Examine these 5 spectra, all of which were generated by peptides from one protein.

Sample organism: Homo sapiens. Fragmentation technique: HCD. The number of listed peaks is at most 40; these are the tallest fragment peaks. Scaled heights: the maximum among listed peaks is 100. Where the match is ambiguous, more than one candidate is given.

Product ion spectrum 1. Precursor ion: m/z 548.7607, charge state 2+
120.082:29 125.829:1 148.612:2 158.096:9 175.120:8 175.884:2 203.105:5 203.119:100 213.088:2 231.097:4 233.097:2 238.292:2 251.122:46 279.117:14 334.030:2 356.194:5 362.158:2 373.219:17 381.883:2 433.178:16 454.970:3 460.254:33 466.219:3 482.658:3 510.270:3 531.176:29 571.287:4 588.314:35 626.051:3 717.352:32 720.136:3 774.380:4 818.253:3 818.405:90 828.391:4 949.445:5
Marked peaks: 818.41 y7+, 251.12 a2+, 588.31 y5+, 460.25 y4+, 717.35 y6+, 120.08 F immonium, 373.22 y3+, 279.12 b2+, 175.12 y1+, 949.45 y8+, 356.19 y3-NH3+, 203.11 internal TE-CO, 231.10 internal TE, 571.29 y5-NH3+, 466.22 y8-H2O++, 362.16 b3-H2O+, 213.09 internal TE-H2O, 233.10 internal MT
Candidate: FMTEQSPTR (0.99)

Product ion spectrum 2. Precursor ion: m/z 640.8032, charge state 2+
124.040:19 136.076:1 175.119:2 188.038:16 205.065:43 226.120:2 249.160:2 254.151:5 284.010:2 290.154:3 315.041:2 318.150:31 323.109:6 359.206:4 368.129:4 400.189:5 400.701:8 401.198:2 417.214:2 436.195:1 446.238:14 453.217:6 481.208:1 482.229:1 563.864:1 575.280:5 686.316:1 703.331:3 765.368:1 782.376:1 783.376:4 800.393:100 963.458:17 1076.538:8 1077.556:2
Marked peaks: 800.39 y7+, 205.07 b2+, 318.15 b3+, 963.46 y8+, 446.24 y4+, 1076.54 y9+, 400.70 y7++, 575.28 y5+, 254.15 b3-CH4SO+, 359.21 y3+, 290.15 a3+, 175.12 y1+, 226.12 internal PQ, 417.21 b4-CH4SO+, 782.38 y7-H2O+, 482.23 y8++, 686.32 y6-NH3+, 136.08 Y immonium
Candidate: GM[+15.9949]LYPQESPSR (0.99)

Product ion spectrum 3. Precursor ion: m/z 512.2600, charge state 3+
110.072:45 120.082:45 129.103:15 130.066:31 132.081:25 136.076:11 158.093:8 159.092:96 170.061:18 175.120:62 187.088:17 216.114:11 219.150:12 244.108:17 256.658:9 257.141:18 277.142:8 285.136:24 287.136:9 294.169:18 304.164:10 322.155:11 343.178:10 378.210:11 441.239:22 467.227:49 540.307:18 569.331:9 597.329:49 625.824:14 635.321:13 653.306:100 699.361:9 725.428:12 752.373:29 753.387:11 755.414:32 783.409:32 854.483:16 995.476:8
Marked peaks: 653.31 y4+, 159.09 W immonium, 175.12 y1+, 597.33 b5+, 467.23 y3+, 120.08 F immonium, 110.07 H immonium, 755.41 a6+, 783.41 b6+, 752.37 y5+, 285.14 internal HF, 441.24 b3+, 540.31 b4+, 257.14 internal HF-CO, 294.17 b2+, 244.11 internal GW, 216.11 internal GW-CO, 136.08 Y immonium, 343.18 internal VGW, 304.16 y2+, 287.14 y2-NH3+, 569.33 a5+, 158.09 y1-NH3+, 995.48 y7+, 277.14 b2-NH3+
Candidate: RHFVGWVWYER (0.90)

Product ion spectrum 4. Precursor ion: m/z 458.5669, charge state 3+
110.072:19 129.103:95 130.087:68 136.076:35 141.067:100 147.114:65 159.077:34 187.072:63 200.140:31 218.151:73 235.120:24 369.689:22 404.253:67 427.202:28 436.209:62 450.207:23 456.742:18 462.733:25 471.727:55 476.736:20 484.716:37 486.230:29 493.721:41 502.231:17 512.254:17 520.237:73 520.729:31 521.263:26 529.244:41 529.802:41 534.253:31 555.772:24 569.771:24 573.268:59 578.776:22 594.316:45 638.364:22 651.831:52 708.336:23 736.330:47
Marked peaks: 129.10 y1-H2O+, 520.24 b9-H2O++, 218.15 y2+, 130.09 y1-NH3+, 404.25 y4+, 147.11 y1+, 187.07 b2+, 573.27 b5+, 651.83 y11++, 736.33 b6+, 594.32 y10++, 529.24 b9++, 136.08 Y immonium, 159.08 a2+, 520.73 b9-NH3++, 200.14 y2-H2O+, 569.77 b10-H2O++, 235.12 internal PH, 708.34 a6+, 578.78 b10++, 638.36 y6+, 110.07 H immonium, 502.23 internal N[+0.9840]ETR
Candidate: AN[+0.9840]ETRYPHSVAK (0.99)

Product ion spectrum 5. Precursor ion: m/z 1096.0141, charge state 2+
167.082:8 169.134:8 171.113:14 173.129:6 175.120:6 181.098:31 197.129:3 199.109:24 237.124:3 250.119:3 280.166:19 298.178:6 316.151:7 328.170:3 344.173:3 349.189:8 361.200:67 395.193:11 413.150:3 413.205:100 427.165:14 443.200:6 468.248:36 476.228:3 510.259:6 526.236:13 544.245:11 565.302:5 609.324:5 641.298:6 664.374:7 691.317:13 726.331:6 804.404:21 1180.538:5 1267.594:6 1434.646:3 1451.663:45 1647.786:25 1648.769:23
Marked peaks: 413.21 b4+, 361.20 y2+, 1451.66 y12+, 468.25 internal PVPSS, 181.10 b2-H2O+, 1647.79 y14+, 199.11 b2+, 804.40 y6+, 280.17 b3-H2O+, 171.11 a2+, 526.24 b5-H2O+, 691.32 y5+, 544.25 b5+, 395.19 b4-H2O+, 169.13 internal PV-CO, 316.15 internal TVD, 641.30 b6+, 726.33 y12++, 298.18 b3+, 443.20 internal VDMP, 175.12 y1+, 1180.54 y9+, 328.17 internal MPV, 1434.65 y12-NH3+, 197.13 internal PV, 344.17 y2-NH3+, 476.23 y3+
Candidate: PTVDMPVPSSFNDISQDWR (0.99)

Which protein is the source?
Beta-glucuronidase (GUSB, P08236).

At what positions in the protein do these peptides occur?
GMLYPQESPSR (26-36), PTVDMPVPSSFNDISQDWR (73-91), RHFVGWVWYER (93-103), FMTEQSPTR (592-600), ANETRYPHSVAK (630-641).

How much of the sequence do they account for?
62 of the 651 residues, or 10%.